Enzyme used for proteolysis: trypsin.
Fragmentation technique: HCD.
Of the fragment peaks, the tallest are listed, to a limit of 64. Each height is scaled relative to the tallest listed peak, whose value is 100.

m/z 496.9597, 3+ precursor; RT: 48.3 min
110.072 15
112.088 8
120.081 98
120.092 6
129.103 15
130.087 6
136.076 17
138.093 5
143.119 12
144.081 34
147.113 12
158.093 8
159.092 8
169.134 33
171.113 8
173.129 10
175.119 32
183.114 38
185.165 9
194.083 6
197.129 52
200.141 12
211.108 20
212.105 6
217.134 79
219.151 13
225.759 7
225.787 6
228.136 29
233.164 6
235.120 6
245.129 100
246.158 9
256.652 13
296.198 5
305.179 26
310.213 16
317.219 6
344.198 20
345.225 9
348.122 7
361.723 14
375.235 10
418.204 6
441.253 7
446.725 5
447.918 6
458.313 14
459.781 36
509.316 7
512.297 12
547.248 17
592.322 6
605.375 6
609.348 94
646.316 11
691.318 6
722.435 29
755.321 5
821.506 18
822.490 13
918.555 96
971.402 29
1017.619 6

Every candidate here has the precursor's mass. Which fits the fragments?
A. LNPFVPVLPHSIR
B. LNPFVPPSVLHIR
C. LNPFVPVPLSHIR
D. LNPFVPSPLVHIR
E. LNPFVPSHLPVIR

Answer: A

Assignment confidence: very strong, 99%
Explained peaks:
y1+	175.119
y3+	375.235
y4+	512.297
y4++	256.652
y5+	609.348
y5++	305.179
y6+	722.435
y6++	361.723
y7+	821.506
y8+	918.555
y8++	459.781
y9+	1017.619
y9++	509.316
b2+	228.136
y1-NH3+	158.093
y5-NH3+	592.322
b2-NH3+	211.108
a2+	200.141
internal VP-CO	169.134
internal VP	197.129
internal NP	212.105
internal PF-CO	217.134
internal PH	235.120
internal PF	245.129
internal VPV	296.198
internal PVL	310.213
internal PFV	344.198
internal PFVP	441.253
imm H	110.072
imm R-NH3	112.088
imm F	120.081